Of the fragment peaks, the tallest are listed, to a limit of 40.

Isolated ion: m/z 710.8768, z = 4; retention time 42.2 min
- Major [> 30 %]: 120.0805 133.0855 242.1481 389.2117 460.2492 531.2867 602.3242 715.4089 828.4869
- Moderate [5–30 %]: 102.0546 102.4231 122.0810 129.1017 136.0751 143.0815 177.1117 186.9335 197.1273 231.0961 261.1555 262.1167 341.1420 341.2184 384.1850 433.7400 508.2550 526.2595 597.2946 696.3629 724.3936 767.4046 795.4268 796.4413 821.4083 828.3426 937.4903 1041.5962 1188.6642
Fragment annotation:
715.4089,y8
242.1481,b3
602.3242,y7
828.4869,y9
120.0805,Imm-F
389.2117,y4
531.2867,y6
460.2492,y5
129.1017,y1-18
795.4268,b10
341.2184,b4
724.3936,b9
1188.6642,y12
143.0815,b2
261.1555,y2
231.0961,TE internal
937.4903,b12
262.1167,FN internal
1041.5962,y11
102.0546,Imm-E
Rank 1: AAVVSGPAAAAAVEEQTEFNVILAAAGANK (strong, 90%)
Modifications: none
Elemental formula: C124H202N34O42
Mass error: +2.3 ppm
Matched intensity: 76%
Backbone bonds with an ion: 15 of 29
Source protein: Large ribosomal subunit protein bL12 (rplL, Q9KV31)

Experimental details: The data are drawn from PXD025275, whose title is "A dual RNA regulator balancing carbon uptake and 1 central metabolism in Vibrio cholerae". Sample species: Vibrio cholerae O1 biovar El Tor str. N16961. The sample: material: cell lysate immunoprecipitate; genotype: wild type with empty vector control; treatment: anti-FLAG pull-down; medium: LB; time: mid-log phase. The digesting enzyme was trypsin. How were the spectra acquired? On Q Exactive Plus, using HCD.